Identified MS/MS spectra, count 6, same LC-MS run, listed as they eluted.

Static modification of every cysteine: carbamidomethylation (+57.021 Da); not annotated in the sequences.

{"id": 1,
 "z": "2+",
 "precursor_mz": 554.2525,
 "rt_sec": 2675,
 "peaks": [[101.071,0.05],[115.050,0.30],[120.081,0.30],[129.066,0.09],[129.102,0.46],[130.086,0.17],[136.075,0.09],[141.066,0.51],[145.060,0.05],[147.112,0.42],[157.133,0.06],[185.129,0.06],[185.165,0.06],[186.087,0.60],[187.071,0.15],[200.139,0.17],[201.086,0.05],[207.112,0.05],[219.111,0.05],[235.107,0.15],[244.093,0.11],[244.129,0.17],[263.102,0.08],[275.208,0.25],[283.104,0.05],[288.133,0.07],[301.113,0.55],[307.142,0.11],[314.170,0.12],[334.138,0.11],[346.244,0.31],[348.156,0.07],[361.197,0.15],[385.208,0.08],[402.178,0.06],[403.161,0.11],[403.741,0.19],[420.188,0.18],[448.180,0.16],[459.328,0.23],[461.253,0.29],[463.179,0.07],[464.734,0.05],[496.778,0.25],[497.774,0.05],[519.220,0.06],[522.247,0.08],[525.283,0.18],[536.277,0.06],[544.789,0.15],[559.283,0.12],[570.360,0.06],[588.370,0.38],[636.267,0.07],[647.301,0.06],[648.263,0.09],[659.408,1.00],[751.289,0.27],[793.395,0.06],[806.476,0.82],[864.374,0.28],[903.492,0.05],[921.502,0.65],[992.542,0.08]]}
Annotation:
- 129.102: y1-H2O
- 147.112: y1
- 864.374: y7
- 751.289: y6
- 244.129: b3
- 130.086: y1-NH3
- 307.142: y2
- 636.267: y5
- 145.060: b2
Best candidate: SGVIDDDVCK - highly likely, 90%
Mods: only the fixed ones
Explained intensity: 16%
Observed mass: 1106.490 Da
Probably mixed in: GGADFAEIAKK (2+), giving b2 115.050, b3 186.087, y2 275.208, b4 301.113, y3 346.244, b5 448.180, y4 459.328, b6 519.220, y5 588.370, b7 648.263, y6 659.408, y7 806.476, y8 921.502, y9 992.542

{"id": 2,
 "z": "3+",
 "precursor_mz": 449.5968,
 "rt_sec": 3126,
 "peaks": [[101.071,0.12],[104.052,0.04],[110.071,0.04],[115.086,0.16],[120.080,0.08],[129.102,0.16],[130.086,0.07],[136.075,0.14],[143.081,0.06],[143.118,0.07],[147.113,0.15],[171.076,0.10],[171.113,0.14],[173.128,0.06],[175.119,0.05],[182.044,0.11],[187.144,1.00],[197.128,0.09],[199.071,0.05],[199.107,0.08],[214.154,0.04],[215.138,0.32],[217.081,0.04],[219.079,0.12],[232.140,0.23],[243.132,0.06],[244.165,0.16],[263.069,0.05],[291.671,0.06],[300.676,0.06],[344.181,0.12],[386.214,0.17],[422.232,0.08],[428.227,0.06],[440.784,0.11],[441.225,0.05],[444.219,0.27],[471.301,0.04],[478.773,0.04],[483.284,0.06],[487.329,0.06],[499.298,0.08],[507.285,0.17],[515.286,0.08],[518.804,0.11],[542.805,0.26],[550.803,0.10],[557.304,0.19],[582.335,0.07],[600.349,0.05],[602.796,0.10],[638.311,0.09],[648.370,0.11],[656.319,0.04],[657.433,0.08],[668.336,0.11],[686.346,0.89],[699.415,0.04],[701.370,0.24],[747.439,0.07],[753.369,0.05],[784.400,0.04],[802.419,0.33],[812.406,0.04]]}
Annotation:
- 386.214: b3
- 244.165: y2
- 129.102: y1-H2O
- 147.113: y1
- 136.075: immonium Y
- 101.071: immonium Q
- 648.370: y5
- 499.298: b4
- 130.086: y1-NH3
- 582.335: b5-H2O
- 747.439: y6
- 300.676: b5++
- 291.671: b5-H2O++
- 600.349: b5
- 471.301: a4
- 699.415: b6
Best candidate: RTQITVYLQPK - highly likely, 90%
Mods: none
Explained intensity: 19%
Observed mass: 1345.769 Da

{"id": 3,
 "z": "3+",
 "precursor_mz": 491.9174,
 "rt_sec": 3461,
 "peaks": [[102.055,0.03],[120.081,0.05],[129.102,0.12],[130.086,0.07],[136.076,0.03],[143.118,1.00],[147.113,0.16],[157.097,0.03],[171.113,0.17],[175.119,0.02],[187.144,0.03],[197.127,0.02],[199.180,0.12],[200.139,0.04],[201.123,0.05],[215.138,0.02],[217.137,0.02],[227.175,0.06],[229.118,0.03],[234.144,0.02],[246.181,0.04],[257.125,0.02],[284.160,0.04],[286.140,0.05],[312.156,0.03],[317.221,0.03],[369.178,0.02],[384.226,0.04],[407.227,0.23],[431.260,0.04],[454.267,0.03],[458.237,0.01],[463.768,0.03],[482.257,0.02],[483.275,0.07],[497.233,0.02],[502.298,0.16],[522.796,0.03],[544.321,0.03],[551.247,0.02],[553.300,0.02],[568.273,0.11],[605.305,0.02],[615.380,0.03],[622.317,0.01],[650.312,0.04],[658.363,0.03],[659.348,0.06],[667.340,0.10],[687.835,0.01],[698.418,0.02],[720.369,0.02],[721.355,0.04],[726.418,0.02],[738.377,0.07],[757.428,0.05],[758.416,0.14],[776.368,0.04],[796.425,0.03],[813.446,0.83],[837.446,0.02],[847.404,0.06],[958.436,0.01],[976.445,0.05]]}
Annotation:
- 147.113: y1
- 129.102: a2
- 130.086: y1-NH3
- 847.404: y8
- 120.081: immonium F
- 976.445: y9
- 776.368: y7
- 102.055: immonium E
- 157.097: b2
- 605.305: y5
- 234.144: y2
- 687.835: y13++
- 458.237: y4
- 958.436: y9-H2O
Best candidate: VGLDIEAGNFSHSK - highly likely, 90%
Mods: none
Explained intensity: 14%
Observed mass: 1472.730 Da

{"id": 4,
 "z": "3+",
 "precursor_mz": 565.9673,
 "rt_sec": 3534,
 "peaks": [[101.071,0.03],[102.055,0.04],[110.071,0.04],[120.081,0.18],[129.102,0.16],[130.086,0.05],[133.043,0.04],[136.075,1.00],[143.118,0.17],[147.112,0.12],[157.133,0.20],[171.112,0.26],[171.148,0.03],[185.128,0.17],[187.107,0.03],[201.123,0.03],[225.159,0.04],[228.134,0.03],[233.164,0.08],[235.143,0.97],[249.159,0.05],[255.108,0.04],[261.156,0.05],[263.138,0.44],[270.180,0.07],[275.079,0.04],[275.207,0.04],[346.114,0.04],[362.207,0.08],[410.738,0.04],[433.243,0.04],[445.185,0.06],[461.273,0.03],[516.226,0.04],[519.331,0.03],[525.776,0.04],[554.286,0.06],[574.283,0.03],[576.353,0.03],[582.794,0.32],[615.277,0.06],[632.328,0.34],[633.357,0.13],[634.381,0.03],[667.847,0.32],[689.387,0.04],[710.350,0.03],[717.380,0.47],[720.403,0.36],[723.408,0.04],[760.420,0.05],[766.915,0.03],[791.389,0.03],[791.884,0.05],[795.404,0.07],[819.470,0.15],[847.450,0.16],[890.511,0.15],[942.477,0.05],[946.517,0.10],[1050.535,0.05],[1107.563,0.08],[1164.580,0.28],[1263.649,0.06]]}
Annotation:
- 136.075: immonium Y
- 235.143: a2
- 717.380: y15++
- 263.138: b2
- 720.403: y7
- 632.328: y13++
- 582.794: y12++
- 667.847: y14++
- 1164.580: y12
- 171.112: int VA
- 120.081: immonium F
- 143.118: int VA-CO
- 129.102: y1-H2O
- 890.511: y9
- 819.470: y8
- 147.112: y1
- 1107.563: y11
- 362.207: b3
- 270.180: int VVA
- 554.286: y11++
- 1263.649: y13
- 1050.535: y10
- 130.086: y1-NH3
- 433.243: b4
- 275.079: int GGC
- 133.043: immonium C(cam)
- 525.776: y10++
- 275.207: y2
- 766.915: y16++
- 187.107: int VS
- 519.331: y4
- 574.283: y12-NH3++
- 576.353: y5
- 228.134: int AVG
Best candidate: YVVAVGGCAVSGGPFKK - almost certain, 99%
Mods: only the fixed ones
Explained intensity: 78%
Observed mass: 1694.880 Da
Probably mixed in: ALVSADITVNK (2+), giving b2 185.128, y2 261.156, y4 461.273, y7 760.420, y8 847.450, y9 946.517

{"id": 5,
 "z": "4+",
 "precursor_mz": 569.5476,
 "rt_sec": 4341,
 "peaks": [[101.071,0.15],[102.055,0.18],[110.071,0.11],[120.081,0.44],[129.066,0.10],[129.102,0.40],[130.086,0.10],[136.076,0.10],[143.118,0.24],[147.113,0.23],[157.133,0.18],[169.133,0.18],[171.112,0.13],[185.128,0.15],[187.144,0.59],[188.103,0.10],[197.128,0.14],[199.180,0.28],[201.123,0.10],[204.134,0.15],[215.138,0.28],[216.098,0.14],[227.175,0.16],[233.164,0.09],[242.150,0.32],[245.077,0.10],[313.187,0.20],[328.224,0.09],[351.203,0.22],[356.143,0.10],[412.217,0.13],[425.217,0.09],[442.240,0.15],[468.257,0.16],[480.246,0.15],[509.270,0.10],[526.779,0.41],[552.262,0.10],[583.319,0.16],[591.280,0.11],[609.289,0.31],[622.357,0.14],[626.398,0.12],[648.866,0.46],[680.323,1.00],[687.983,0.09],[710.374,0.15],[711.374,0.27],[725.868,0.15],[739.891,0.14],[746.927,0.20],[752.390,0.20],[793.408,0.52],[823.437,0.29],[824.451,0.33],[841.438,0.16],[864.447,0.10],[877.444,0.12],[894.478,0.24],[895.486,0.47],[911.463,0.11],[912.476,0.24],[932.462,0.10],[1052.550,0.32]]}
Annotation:
- 120.081: immonium F
- 129.102: y1-H2O
- 242.150: b3
- 823.437: y7
- 147.113: y1
- 313.187: b4
- 102.055: immonium E
- 725.868: y12++
- 101.071: a2
- 412.217: y7++
- 110.071: immonium H
- 129.066: b2
- 932.462: y17++
- 201.123: y2-NH3
- 130.086: y1-NH3
Best candidate: AGIAVGADGLFIETHEHPEIAK - highly likely, 90%
Mods: none
Explained intensity: 22%
Observed mass: 2274.161 Da
Probably mixed in: EDLLKGNAAIAEEFGK (3+), giving y2 204.134, b2 245.077, y3 351.203, y4 480.246, y5 609.289, y6 680.323, y7 793.408, b8 841.438, y8 864.447, b9 912.476

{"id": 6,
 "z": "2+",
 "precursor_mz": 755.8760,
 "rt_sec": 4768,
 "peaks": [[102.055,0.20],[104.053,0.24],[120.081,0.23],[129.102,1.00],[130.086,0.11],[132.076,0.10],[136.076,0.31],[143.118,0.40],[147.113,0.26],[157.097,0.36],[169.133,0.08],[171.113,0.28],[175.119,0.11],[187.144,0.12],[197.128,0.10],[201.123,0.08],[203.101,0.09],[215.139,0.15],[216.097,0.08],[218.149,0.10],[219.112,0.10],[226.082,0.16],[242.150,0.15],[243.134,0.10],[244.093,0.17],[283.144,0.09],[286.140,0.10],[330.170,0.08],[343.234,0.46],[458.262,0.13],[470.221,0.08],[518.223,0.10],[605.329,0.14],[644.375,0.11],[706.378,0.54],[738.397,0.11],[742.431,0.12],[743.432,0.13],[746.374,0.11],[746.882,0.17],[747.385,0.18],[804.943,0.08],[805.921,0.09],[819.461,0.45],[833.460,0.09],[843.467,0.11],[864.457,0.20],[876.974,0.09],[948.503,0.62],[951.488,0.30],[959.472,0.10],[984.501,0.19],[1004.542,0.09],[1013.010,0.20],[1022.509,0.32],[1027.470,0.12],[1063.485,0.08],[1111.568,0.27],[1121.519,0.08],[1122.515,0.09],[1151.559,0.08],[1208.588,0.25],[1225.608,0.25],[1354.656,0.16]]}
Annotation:
- 129.102: a2
- 948.503: y8
- 706.378: y6
- 343.234: y3
- 819.461: y7
- 157.097: b2
- 136.076: immonium Y
- 1111.568: y9
- 147.113: y1
- 1208.588: y10-NH3
- 1225.608: y10
- 120.081: immonium F
- 102.055: immonium E
- 244.093: int EN
- 226.082: int EN-H2O
- 1354.656: y11
- 215.139: int IT
- 605.329: y5
- 458.262: y4
- 187.144: int IT-CO
- 130.086: y1-NH3
- 286.140: b3
- 243.134: int EI
- 197.128: int PV
- 216.097: int EN-CO
- 169.133: int PV-CO
Best candidate: GVENYEITFDPVK - almost certain, 99%
Mods: none
Explained intensity: 56%
Observed mass: 1509.737 Da

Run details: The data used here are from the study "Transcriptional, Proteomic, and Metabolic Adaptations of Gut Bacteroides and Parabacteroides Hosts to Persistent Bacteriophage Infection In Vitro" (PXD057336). Digestion was done with trypsin. Tandem mass spectra were obtained on Orbitrap Exploris 480 by means of HCD fragmentation.